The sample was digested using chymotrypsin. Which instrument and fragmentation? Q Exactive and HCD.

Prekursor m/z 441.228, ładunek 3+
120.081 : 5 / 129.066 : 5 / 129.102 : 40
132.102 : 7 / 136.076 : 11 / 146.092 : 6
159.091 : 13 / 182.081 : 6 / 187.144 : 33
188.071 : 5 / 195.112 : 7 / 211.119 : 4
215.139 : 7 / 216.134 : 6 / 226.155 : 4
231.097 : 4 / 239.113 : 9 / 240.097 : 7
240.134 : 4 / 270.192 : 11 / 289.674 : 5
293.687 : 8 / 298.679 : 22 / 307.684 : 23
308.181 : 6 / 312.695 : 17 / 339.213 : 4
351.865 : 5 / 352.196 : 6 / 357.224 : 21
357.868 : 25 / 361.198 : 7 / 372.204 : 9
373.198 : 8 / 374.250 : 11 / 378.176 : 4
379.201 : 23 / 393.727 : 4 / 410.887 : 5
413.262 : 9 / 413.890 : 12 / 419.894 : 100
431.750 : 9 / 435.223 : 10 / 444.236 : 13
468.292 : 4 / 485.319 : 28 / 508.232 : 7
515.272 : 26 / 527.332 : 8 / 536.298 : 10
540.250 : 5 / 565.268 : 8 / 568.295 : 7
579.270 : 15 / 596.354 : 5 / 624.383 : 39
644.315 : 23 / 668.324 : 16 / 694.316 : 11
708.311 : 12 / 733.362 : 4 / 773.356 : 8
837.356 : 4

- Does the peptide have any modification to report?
  Yes, it bears oxidation on M8.

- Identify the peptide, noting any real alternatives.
  RISKEEAM[Oxidation]RW - 99%

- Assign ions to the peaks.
  y2+ = 361.198; y3+ = 508.232; y4+ = 579.270; y5+ = 708.311; y6+ = 837.356; b2+ = 270.192; b3+ = 357.224; b4+ = 485.319; b5++ = 307.684; b6++ = 372.204; y3-CH4SO+ = 444.236; y4-CH4SO+ = 515.272; y5-CH4SO+ = 644.315; y6-CH4SO+ = 773.356; b3-H2O+ = 339.213; b4-NH3+ = 468.292; b5-H2O+ = 596.354; b5-H2O++ = 298.679; p-CH4SO+++ = 419.894; p-H2O+++ = 435.223; immonium W = 159.091

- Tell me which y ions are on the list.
  y2, y3, y4, y5 and y6.

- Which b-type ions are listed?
  b2, b3, b4, b5 and b6.

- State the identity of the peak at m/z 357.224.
  The peak at m/z 357.224 is assigned to b3+, which represents the first 3 residues (RIS), charge 1+.

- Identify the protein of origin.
  Large ribosomal subunit protein uL5 (RPL11, P62913), residues 156 to 165.